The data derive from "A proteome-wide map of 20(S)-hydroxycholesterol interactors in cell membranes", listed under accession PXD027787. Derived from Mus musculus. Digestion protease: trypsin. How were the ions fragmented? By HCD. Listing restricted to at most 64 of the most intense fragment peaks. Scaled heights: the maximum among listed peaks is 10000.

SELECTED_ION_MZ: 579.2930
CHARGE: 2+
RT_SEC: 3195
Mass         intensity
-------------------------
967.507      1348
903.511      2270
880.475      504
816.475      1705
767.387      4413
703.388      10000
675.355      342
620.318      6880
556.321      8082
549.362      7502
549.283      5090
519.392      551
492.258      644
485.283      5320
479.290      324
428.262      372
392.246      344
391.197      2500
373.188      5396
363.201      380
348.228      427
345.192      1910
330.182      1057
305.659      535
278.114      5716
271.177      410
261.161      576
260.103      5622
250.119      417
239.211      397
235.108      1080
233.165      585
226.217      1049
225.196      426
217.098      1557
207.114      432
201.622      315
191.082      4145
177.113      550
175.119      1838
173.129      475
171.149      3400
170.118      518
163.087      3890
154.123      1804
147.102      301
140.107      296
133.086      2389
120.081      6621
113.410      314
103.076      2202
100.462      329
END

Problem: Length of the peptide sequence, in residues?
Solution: The peptide is 10 residues long.

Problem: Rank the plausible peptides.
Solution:
#1 [Carbamyl]-FSLFAGGM[Oxidation]LR | good, 90%

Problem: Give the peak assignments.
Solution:
120.08,Imm-F
163.09,a1
175.12,y1
191.08,b1
233.17,internal LF-CO
250.12,a2
260.10,b2-H2O
261.16,internal LF
271.18,y2-NH3
278.11,b2
363.20,a3
373.19,b3-H2O
391.20,b3
428.26,y4-CH4SO
485.28,y5-CH4SO
492.26,y4
549.28,y5
556.32,y6-CH4SO
620.32,y6
703.39,y7-CH4SO
767.39,y7
816.48,y8-CH4SO
880.48,y8
903.51,y9-CH4SO
967.51,y9

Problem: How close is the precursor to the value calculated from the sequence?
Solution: Calc. m/z 579.2922, error +1.3 ppm.

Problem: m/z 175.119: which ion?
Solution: m/z 175.119 is assigned as y1, that is, the last residue (R), charge 1+.

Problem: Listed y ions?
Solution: y1, y4, y5, y6, y7, y8 and y9.

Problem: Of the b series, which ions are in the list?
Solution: b1, b2 and b3.